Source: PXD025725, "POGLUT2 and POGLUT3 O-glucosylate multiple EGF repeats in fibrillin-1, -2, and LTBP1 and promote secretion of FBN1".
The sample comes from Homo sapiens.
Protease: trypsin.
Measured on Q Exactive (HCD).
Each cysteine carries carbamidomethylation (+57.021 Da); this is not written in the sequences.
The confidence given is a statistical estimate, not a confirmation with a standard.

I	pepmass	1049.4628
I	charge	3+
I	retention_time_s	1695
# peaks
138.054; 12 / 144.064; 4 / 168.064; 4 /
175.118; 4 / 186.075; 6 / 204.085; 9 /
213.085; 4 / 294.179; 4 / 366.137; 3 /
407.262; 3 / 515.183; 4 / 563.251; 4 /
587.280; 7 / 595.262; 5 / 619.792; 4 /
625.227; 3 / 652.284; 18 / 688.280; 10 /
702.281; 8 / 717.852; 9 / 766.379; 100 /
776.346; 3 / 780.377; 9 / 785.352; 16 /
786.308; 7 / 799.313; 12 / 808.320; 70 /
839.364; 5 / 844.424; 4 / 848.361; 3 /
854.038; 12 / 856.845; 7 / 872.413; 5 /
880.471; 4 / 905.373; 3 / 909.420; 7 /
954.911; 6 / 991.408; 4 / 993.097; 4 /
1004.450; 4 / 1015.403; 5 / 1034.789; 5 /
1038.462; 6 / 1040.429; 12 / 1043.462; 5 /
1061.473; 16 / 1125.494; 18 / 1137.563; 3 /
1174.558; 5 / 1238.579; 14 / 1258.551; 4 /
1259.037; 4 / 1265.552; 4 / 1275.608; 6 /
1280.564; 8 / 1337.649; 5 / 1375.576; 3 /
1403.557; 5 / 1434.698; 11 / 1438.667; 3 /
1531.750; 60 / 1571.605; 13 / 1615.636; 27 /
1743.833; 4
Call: IGFGPDPTFSSCVPDPPVISEEKGPCYR and a calcium ion in place of two protons (+37.947 Da), position not fixed by the fragments
Estimated confidence: low
Neutral mass: 3145.367 Da
Peak identities:
y1 175.118
y4 595.262
y5 652.284
y6 780.377
y7 909.420
y8 1038.462
y9 1125.494
y9^2 563.251
y10 1238.579
y10^2 619.792
y11 1337.649
y12 1434.698
y12^2 717.852
y13 1531.750
y13^2 766.379
y15 1743.833
y15^2 872.413
b6 625.227
b13 1403.557
b15 1615.636
precursor-H2O^3 1043.462
internal PD 213.085
internal PPV 294.179
internal PPVI 407.262